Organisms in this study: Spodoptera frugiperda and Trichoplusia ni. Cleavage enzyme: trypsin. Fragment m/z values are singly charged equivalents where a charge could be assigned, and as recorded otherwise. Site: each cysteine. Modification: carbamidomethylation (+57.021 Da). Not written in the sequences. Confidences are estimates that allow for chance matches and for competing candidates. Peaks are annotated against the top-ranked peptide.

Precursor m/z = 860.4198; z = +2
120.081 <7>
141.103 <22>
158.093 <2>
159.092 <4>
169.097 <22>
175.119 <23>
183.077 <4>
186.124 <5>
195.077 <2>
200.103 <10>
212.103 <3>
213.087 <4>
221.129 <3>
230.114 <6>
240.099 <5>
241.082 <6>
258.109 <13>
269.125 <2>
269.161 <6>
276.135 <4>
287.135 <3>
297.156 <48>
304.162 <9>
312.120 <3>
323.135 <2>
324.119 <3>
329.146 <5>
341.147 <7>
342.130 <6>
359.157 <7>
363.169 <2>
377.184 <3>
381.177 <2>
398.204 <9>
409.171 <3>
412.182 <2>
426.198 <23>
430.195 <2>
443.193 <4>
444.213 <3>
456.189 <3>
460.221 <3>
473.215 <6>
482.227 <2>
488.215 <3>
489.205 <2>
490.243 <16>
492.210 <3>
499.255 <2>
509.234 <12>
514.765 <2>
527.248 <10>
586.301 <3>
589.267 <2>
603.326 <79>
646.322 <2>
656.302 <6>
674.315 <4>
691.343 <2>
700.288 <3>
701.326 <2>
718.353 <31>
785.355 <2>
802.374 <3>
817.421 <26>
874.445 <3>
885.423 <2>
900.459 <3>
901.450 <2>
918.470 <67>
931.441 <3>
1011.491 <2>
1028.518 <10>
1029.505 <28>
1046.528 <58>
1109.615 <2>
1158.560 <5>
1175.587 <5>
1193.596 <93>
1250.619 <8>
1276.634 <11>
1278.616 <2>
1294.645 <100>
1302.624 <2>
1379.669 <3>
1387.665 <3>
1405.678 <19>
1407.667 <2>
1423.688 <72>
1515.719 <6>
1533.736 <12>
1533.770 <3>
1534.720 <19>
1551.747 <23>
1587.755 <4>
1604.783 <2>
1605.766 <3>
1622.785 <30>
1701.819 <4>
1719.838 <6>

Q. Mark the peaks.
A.
120.081  immonium F
141.103  a2
158.093  y1-NH3
159.092  immonium W
169.097  b2
175.119  y1
200.103  int. AQ
212.103  int. QT-H2O
230.114  int. QT
240.099  int. QE-H2O
258.109  int. QE
269.161  a3
276.135  int. FQ
287.135  y2-NH3
297.156  b3
304.162  y2
329.146  int. AQE
341.147  int. QET-H2O
359.157  int. QET
377.184  int. TFQ
398.204  a4
409.171  b4-NH3
426.198  b4
430.195  int. AQET
444.213  int. QTVD
473.215  y3-NH3
490.243  y3
499.255  a5
509.234  b5-H2O
514.765  y8-H2O++
527.248  b5
586.301  y4-NH3
603.326  y4
646.322  a6
656.302  b6-H2O
674.315  b6
701.326  y5-NH3
718.353  y5
785.355  b7-NH3
802.374  b7
817.421  y6
900.459  y7-H2O
901.450  y7-NH3
918.470  y7
1028.518  y8-H2O
1029.505  y8-NH3
1046.528  y8
1175.587  y9-H2O
1193.596  y9
1276.634  y10-H2O
1294.645  y10
1405.678  y11-H2O
1423.688  y11
1533.736  y12-H2O
1534.720  y12-NH3
1551.747  y12
1604.783  y13-H2O
1605.766  y13-NH3
1622.785  y13
1719.838  precursor

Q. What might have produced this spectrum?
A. {"PAQETFQTVDLWER": "99%"}